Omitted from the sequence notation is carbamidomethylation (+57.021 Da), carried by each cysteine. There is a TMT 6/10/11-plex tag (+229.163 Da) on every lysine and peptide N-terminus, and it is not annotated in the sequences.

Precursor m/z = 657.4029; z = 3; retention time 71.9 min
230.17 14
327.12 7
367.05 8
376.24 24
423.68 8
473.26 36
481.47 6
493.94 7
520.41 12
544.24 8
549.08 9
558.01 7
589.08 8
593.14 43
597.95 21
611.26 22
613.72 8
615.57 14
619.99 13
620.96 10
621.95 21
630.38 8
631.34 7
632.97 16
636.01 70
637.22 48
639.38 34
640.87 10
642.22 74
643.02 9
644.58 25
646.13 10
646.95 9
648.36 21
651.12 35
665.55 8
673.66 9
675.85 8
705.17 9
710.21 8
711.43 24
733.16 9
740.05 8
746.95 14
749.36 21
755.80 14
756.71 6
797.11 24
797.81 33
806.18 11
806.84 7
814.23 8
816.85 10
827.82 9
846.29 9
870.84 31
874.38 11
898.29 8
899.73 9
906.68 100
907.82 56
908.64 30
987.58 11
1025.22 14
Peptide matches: {"FTAAEFEVLKK": "99%"}
Modified residues: only the fixed ones | Chemical formula: C85[13C]12H155N16[15N]3O23 | Mass error: +0.6 ppm | Bond coverage: 6 of 10 | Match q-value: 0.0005 | From protein: Intraflagellar transport protein 52 homolog (Ift52, Q62559) | Residues: 65-75 | Observed mass: 1969.187 Da | Order not shown by the fragments: F1-T2, F6-E7, V8-K10
Peak identities: 376.24: y1 | 473.26: y4^2 | 611.26: y6^2 | 675.85: y7^2 | 711.43: y8^2 | 746.95: y9^2 | 749.36: b5 | 797.81: y10^2 or b10^2

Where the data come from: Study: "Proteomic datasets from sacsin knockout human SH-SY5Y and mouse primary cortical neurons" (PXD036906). Species: Mus musculus. The peptides come from proteins digested with trypsin. Peptide fragmentation: CID. Fragment tolerance: 0.5 m/z.